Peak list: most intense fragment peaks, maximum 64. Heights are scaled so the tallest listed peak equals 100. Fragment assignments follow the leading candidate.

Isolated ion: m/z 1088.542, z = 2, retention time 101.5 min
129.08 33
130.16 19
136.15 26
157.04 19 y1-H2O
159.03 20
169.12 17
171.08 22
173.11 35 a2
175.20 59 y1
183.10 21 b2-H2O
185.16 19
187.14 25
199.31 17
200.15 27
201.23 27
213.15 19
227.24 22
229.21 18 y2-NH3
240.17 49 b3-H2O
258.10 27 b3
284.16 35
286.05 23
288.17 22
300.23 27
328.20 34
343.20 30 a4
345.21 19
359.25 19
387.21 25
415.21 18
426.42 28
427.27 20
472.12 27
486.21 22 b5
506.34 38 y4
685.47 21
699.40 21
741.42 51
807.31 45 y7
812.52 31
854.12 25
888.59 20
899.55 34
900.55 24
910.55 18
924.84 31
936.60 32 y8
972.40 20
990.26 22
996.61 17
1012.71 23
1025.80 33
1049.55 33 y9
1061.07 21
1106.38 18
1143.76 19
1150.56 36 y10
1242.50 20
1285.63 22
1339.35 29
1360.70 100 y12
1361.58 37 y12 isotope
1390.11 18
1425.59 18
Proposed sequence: VTGLDADGSPITLEGEDLFAR 99%
Calculated monoisotopic mass: 2175.0695 Da; Matched intensity: 34%; Cleavages seen: 9 of 20; Species: Mycolicibacterium smegmatis; Neutral mass: 2175.069 Da; Stretches of unproven order: V1-G3, L4-D5, A6-S9, P10-I11, G15-D17, L18-A20

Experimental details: The sample originates from Mycolicibacterium smegmatis. Sample details: material: whole cells; medium: Middlebrook 7H9; time: mid-exponential phase (OD600 0.8); genotype: nagA deletion mutant. Cleaved with trypsin. The measurements were made on Orbitrap Fusion. Fragment tolerance: 0.5 m/z.